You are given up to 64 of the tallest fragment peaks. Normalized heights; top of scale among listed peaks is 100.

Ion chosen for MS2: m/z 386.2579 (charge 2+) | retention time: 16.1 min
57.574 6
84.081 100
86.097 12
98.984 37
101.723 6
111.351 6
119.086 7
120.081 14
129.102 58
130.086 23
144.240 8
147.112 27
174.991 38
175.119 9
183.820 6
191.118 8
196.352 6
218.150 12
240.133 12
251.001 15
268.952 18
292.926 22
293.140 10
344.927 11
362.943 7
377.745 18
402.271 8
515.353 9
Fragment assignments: 147.112 [y1 +K]; 218.150 [y2 +A]; 402.271 [y4 +AL]; 515.353 [y5 +I]; 129.102 [y1-H2O]; 130.086 [y1-NH3]; 240.133 [b2-NH3]; 377.745 [precursor-NH3²⁺]; 84.081 [Imm-K-NH3]; 86.097 [Imm-L/I]
Suggested sequence: KQIALAK (prob. 0.99)
Modified residues: none
Chemical formula: C35H66N10O9
Calculated monoisotopic mass: 770.5014 Da
Mass error: -0.2 ppm
Matched intensity: 54%
Bonds covered: 4 of 6
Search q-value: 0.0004
Source protein: Metal-dependent DNase (BATR1942_18805, A0ABM5M3G0)
Protein positions: 113-119
Taxon: Bacillus atrophaeus
Neutral mass: 770.501 Da
Order not fixed by the main ion series: K1-Q2, A4-L5

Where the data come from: In terms of species, the sample is from Bacillus atrophaeus ATCC 9372. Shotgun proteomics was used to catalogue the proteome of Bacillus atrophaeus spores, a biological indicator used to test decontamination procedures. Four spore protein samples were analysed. The sample: strain: ATCC 9372; material: spores; extract: SDS-PAGE single band, trypsin digest. Enzyme: trypsin. Instrument | Q Exactive HF.